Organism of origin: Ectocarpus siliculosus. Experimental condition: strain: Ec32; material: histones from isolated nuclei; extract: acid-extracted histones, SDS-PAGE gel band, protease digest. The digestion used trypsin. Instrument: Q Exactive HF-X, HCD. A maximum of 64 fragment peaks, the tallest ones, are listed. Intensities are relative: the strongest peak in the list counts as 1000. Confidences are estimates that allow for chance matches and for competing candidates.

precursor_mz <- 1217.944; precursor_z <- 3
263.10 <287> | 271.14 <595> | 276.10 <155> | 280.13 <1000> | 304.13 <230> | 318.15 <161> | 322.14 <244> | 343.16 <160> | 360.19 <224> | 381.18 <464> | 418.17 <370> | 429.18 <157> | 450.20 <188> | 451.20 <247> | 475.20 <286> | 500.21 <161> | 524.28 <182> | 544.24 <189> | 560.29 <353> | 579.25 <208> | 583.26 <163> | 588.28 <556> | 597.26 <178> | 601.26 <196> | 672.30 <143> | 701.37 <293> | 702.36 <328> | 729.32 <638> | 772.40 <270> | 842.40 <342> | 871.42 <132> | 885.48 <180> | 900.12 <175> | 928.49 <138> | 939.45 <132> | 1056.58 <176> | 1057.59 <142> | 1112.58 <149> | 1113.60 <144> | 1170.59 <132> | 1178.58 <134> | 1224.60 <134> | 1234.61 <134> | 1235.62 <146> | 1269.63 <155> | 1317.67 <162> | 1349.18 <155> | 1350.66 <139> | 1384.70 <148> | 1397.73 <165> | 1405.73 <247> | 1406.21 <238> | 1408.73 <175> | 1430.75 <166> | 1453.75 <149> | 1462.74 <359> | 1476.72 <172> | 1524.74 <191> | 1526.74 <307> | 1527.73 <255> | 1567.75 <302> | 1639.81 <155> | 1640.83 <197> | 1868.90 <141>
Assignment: AAQM[+15.9949]GILALM[+15.9949]VHEELNNKPYVINDLLGAGYTFN
Certainty: 0.99
Could also be: -
Mods: oxidation on M4 and oxidation on M10; Monoisotopic mass: 3650.8113 Da; Bonds covered: 18 of 32; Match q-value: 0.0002; Measured neutral mass: 3650.810 Da; Stretches of unproven order: M10-E14, N16-D24, F32-N33
Labelled peaks: y2-NH3 at 263.10, b3 at 271.14, int QM[+15.9949] at 276.10, y2 at 280.13, int GYT-H2O at 304.13, int M[+15.9949]GI at 318.15, int GYT at 322.14, int IND at 343.16, int LM[+15.9949]V at 360.19, y3 at 381.18, b4 at 418.17, b5 at 475.20, b6-CH4SO at 524.28, y4 at 544.24, a6 at 560.29, y5-H2O at 583.26, b6 at 588.28, y5 at 601.26, y6 at 672.30, b7 at 701.37, y7 at 729.32, b8 at 772.40, y8 at 842.40, b9 at 885.48, y31^3 at 1170.59, b24^2 at 1349.18, b25^2 at 1405.73, b26-NH3^2 at 1453.75, b14-CH4SO at 1462.74, b14 at 1526.74, b15 at 1639.81, b15 isotope at 1640.83